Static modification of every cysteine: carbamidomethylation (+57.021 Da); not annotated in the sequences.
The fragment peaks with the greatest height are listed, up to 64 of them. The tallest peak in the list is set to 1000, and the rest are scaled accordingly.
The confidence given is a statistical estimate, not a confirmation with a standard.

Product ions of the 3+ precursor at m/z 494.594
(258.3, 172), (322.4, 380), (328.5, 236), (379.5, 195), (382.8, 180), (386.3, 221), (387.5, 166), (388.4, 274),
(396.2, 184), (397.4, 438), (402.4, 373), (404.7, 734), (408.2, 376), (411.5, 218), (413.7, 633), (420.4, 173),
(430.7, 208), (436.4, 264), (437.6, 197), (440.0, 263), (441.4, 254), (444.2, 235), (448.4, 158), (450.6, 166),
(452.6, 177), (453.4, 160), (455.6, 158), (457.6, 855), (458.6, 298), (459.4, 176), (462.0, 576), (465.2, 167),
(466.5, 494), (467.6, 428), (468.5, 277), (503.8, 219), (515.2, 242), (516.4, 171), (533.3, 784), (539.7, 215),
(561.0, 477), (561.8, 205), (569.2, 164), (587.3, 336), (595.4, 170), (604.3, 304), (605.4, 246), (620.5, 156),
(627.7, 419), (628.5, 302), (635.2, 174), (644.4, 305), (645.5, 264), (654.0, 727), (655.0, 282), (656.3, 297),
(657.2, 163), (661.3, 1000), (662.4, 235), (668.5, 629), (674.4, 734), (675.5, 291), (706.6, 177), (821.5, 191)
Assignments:
386.3: y(3)-H2O
404.7: y(6)^2
411.5: b(7)^2
448.4: y(7)^2
533.3: y(4)
539.7: b(9)^2
587.3: b(5)
604.3: b(10)^2
661.3: y(5)
662.4: y(5) 13C
668.5: b(11)^2
674.4: b(6)
675.5: b(6) 13C
821.5: b(7)
Best hit: KPLFTSFQEEQK
P(correct): 99%
Modified residues: none | Elemental formula: C68H104N16O21 | Matched intensity: 30% | Bonds covered: 7 of 11 | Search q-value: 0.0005 | Measured neutral mass: 1480.760 Da

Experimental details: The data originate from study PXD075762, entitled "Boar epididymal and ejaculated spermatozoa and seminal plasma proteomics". This sample is of Sus scrofa domesticus origin. Conditions of this sample: strain: Pietrain; material: ejaculated spermatozoa; health: mature fertile; fraction: gel band 3; extract: SDS extraction, SDS-PAGE in-gel tryptic digest. Proteolytic enzyme: trypsin. The instrument in this experiment was LTQ Orbitrap Velos; ions were fragmented by CID. MS2 resolution: low (0.5 m/z tolerance).